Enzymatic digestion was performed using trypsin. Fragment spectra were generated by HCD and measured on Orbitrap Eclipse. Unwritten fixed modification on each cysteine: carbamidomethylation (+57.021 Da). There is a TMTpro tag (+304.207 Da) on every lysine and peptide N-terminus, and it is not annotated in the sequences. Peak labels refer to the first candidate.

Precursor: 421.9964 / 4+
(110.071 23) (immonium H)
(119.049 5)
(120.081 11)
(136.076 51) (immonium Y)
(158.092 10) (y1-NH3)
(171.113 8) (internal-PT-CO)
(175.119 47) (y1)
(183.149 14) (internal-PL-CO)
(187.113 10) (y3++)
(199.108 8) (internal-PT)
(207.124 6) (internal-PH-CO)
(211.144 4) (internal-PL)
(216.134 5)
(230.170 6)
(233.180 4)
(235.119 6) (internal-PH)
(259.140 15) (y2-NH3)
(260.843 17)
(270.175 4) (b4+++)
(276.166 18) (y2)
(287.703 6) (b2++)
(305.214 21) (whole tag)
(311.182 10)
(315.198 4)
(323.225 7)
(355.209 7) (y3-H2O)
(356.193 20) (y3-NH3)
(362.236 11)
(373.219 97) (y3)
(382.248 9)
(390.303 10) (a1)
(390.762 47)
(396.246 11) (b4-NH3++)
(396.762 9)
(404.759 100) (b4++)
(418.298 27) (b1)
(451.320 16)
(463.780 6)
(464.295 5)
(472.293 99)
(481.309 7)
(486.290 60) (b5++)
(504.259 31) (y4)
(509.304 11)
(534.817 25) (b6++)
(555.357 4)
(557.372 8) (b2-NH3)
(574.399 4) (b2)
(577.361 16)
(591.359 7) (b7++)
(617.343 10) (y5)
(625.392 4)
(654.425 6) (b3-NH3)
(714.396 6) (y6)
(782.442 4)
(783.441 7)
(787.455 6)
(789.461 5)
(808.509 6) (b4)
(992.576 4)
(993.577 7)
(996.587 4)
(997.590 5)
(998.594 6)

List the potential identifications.
* LRPHYPLMPTR (99%)

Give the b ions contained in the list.
b1, b2, b4, b5, b6 and b7.

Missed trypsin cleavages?
Missed cleavages: none.

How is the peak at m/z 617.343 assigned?
Assignment for m/z 617.343: y5, i.e. the last 5 residues (LMPTR), charge 1+.